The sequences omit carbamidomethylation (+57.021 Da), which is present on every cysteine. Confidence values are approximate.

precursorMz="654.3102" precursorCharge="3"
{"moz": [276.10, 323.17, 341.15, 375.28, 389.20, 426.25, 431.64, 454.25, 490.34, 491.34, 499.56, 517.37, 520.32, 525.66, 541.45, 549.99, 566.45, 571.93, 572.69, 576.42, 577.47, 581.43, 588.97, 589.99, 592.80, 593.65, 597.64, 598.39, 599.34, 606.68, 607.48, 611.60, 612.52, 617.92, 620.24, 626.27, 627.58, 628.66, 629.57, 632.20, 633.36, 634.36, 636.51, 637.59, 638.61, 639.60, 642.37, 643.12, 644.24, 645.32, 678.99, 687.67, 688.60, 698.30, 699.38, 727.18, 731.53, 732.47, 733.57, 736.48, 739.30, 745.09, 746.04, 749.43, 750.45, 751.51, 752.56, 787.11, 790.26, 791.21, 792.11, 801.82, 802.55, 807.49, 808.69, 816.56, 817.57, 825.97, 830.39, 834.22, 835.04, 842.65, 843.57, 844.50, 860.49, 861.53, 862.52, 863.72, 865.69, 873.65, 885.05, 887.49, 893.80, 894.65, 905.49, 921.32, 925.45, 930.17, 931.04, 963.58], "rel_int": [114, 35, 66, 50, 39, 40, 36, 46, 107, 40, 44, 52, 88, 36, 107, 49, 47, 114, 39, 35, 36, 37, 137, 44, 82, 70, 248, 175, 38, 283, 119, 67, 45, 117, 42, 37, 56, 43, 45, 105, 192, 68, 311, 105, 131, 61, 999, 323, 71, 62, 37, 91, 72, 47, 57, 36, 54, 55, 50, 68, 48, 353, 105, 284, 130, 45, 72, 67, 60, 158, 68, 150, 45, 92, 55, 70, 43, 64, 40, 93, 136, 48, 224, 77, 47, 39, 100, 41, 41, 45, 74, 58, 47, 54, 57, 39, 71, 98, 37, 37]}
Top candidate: DLHNMQN(deam)GSTLVCTLTR
Confidence: 90%
PTMs: deamidation on N7 | Elemental formula: C79H133N25O29S2 | Matched intensity: 19% | Cleavages seen: 7 of 16 | From protein: Methylcytosine dioxygenase TET2 (TET2, Q6N021) | Protein positions: 1384-1400 | Organism: Homo sapiens | Stretches of unproven order: D1-Q6, N7-S9, V12-C13, T16-R17
Matched peaks: 276.10 [y2 +TR] | 389.20 [y3 +L] | 490.34 [y4 +T] | 749.43 [y6 +VC] | 862.52 [y7 +L] | 963.58 [y8 +T] | 739.30 [b6] | 606.68 [b11++] | 843.57 [b15++] | 633.36 [y5-NH3] | 541.45 [b10-H2O++] | 491.34 [y4 iso1] | 634.36 [y5-NH3 iso1] | 750.45 [y6 iso1] | 863.72 [y7 iso1]

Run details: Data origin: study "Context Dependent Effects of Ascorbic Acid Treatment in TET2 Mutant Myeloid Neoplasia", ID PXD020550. Species of origin: Homo sapiens. TET2 band excised from SDS-PAGE gel, destained, in-gel digested; LC-MS/MS on LTQ Orbitrap Elite; searched in Proteome Discoverer for lysine acetylation, label-free quantification of peptide peak areas. Digestion enzyme: trypsin. The peptide ions were fragmented by CID; the mass spectrometer was LTQ Orbitrap Elite. Fragment tolerance: 0.5 m/z.